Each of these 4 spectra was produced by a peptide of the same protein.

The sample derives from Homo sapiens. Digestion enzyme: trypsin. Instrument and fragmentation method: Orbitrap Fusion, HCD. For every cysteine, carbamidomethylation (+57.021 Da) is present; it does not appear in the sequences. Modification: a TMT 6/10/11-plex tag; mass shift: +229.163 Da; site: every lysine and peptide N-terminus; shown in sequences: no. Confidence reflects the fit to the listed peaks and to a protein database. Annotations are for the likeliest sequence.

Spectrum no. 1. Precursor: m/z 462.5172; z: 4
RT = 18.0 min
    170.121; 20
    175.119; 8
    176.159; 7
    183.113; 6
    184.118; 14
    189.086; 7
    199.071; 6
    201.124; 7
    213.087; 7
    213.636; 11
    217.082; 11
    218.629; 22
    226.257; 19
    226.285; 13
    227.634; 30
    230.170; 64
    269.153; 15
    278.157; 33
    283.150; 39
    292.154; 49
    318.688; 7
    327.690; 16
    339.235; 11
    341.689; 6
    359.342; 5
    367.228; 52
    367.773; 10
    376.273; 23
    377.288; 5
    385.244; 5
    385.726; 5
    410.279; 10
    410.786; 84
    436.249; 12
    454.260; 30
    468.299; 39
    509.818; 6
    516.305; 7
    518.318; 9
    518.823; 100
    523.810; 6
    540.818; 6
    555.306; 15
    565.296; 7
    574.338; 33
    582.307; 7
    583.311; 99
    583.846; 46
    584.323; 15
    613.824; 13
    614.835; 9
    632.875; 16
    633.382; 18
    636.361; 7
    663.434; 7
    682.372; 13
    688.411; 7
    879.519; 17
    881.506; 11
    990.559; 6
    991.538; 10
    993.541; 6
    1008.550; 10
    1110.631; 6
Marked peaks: {"y1+ +K": 376.27, "y3++ +SK": 410.79, "y4++ +D": 468.30, "y5++ +T": 518.82, "y7++ +VE": 632.88, "b1+ +H": 367.23, "b1++": 184.12, "b2+ +S": 454.26, "b2++": 227.63, "b3++ +E": 292.15, "b4+ +V": 682.37, "b4++": 341.69, "y5-H2O++": 509.82, "y6-H2O++": 574.34, "b2-H2O+": 436.25, "b2-H2O++": 218.63, "b3-H2O+": 565.30, "b3-H2O++": 283.15, "a1+": 339.24, "a3+": 555.31, "internal-SE-CO": 189.09, "internal-SE-H2O": 199.07, "internal-SE": 217.08, "cleaved tag": 230.17, "y7++ M+1": 633.38}
Likeliest peptide: HSEVETDSKK
Confidence in the match: 99%

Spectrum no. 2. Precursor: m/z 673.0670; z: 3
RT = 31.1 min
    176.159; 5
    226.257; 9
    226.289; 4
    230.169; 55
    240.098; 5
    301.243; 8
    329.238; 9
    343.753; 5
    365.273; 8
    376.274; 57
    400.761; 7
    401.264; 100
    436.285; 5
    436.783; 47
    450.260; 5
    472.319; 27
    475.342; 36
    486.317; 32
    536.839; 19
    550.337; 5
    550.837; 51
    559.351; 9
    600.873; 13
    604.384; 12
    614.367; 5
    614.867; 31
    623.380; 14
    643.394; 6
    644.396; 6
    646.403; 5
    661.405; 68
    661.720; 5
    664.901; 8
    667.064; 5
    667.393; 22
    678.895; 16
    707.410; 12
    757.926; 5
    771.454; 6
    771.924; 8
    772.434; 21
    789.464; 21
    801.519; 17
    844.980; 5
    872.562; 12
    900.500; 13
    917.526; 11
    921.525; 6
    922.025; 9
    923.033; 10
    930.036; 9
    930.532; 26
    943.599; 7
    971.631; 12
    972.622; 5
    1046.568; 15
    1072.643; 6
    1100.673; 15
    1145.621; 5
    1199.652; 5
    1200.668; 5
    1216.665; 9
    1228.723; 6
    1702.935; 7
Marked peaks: {"y1+ +K": 376.27, "y2+ +V": 475.34, "y3+ +E": 604.38, "y4+ +G": 661.41, "y5+ +Q": 789.46, "y6+ +Q": 917.53, "y7+ +E": 1046.57, "y9+ +AV": 1216.67, "y11++ +KD": 844.98, "b1+ +V": 329.24, "b2++ +K": 343.75, "b3+ +D": 801.52, "b3++": 401.26, "b4+ +A": 872.56, "b4++": 436.78, "b5+ +V": 971.63, "b5++": 486.32, "b6+ +E": 1100.67, "b6++": 550.84, "b7+ +Q": 1228.72, "b7++": 614.87, "b8++ +Q": 678.90, "b9++ +G": 707.41, "b10++ +E": 771.92, "y4-H2O+": 643.39, "y5-H2O+": 771.45, "y5-NH3+": 772.43, "y6-NH3+": 900.50, "y6-H2O++": 450.26, "y9-NH3+": 1199.65, "a1+": 301.24, "p-H2O+++": 667.06, "p-NH3+++": 667.39, "cleaved tag": 230.17}
Likeliest peptide: VKDAVEQQGEVK
Confidence in the match: 99%

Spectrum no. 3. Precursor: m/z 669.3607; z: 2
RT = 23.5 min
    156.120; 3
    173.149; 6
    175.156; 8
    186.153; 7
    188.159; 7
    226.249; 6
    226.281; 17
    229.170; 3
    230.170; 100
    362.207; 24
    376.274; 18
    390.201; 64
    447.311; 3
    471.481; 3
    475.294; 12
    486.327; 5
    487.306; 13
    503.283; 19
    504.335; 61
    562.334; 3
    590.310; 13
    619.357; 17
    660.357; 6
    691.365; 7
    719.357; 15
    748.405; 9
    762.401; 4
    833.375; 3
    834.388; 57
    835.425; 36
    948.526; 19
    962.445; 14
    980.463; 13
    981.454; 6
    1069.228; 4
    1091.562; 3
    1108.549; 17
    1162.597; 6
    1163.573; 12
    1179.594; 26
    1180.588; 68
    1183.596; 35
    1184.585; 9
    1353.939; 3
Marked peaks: {"y1+ +K": 376.27, "y2+ +Q": 504.34, "y3+ +D": 619.36, "y4+ +E": 748.41, "y5+ +S": 835.43, "y6+ +I": 948.53, "b1+ +C": 390.20, "b2+ +I": 503.28, "b3+ +S": 590.31, "b4+ +E": 719.36, "b5+ +D": 834.39, "b6+ +Q": 962.45, "y2-NH3+": 487.31, "a1+": 362.21, "a2+": 475.29, "a4+": 691.37, "p-H2O++": 660.36, "cleaved tag": 230.17}
Likeliest peptide: CISEDQK
Confidence in the match: 99%

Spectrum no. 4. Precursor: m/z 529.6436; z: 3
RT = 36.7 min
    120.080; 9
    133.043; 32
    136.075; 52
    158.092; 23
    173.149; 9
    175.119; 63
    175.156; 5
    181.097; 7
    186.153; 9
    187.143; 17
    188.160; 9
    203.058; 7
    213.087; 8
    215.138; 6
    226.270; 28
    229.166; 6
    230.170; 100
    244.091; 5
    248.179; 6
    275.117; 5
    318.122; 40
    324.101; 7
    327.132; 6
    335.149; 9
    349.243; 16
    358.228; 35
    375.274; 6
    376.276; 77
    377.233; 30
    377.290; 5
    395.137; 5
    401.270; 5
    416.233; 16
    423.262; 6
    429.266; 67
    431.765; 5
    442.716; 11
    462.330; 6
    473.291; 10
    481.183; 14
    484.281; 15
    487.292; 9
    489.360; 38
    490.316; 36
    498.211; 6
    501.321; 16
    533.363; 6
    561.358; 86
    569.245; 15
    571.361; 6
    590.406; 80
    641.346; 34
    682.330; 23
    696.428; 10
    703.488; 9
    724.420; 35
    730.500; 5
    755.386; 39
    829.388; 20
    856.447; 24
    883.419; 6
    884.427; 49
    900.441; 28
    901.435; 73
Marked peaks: {"y1+ +K": 376.28, "y2+ +I": 489.36, "y3+ +T": 590.41, "y4+ +I": 703.49, "b1+ +Q": 358.23, "b2+ +A": 429.27, "b4+ +PD": 641.35, "b5+ +N": 755.39, "b6+ +E": 884.43, "a2+": 401.27, "internal-PDN": 327.13, "cleaved tag": 230.17}
Likeliest peptide: QAPDNEITIK
Confidence in the match: 99%

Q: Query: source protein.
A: Cell growth-regulating nucleolar protein (LYAR, Q9NX58).

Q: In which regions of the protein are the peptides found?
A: CISEDQK (51-57), VKDAVEQQGEVK (174-185), HSEVETDSKK (275-284), QAPDNEITIK (321-330).

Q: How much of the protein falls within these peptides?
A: The covered part amounts to 39 of 379 residues (10%).